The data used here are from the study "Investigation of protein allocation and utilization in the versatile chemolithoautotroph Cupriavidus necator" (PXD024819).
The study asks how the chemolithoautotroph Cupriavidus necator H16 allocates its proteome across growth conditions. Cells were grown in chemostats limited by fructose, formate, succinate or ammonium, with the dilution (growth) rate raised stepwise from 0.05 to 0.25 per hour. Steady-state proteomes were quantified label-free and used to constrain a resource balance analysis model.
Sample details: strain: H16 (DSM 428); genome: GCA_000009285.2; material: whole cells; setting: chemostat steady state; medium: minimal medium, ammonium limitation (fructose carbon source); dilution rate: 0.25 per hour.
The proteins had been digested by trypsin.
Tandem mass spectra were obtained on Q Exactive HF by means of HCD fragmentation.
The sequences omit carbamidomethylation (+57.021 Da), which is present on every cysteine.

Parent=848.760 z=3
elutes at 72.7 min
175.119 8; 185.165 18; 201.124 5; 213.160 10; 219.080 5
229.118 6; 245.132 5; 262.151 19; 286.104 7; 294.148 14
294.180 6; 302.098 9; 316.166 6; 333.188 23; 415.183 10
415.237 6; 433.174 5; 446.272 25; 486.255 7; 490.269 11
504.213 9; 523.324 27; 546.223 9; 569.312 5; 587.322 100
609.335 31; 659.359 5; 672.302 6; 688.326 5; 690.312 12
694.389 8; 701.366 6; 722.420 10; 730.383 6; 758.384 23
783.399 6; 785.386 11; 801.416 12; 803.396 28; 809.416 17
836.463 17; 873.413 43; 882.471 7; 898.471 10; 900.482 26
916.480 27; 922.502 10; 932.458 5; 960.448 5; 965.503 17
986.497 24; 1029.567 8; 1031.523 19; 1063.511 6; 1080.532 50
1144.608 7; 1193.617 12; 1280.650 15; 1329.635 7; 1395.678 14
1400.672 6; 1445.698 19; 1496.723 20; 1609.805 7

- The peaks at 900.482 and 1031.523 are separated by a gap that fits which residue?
  Difference 131.041, in line with methionine (M) (residue mass 131.040).

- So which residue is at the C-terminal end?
  Residue: lysine (K).

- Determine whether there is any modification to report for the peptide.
  Yes, modified as follows: oxidation on M23.

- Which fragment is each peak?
  a2: 185.165
internal DL-CO: 201.124
b2: 213.160
internal DL: 229.118
internal ML: 245.132
y2: 294.148
internal PPV: 294.180
internal ADD: 302.098
internal PFA: 316.166
internal LADD: 415.183
internal PFAV: 415.237
b5: 486.255
y4: 490.269
y5-CH4SO: 523.324
y5: 587.322
internal PFAVML: 659.359
y7-CH4SO: 694.389
y6: 701.366
b7: 730.383
y7: 758.384
b8-H2O: 783.399
b8: 801.416
y8-CH4SO: 809.416
y8: 873.413
b9-H2O: 882.471
b9: 900.482
y9-CH4SO: 922.502
y9: 986.497
b10: 1031.523
y20^2+: 1080.532
b11: 1144.608
y12: 1329.635
y13: 1400.672
b14: 1445.698
y14-NH3: 1496.723

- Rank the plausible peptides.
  {"LVGDTPFAVMLADDLIDGNPPVM(ox)K": "99%"}

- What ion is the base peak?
  m/z 587.322 is assigned as y5, that is, the last 5 residues (PPVMK), charge 1+.

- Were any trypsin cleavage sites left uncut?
  Count: 0.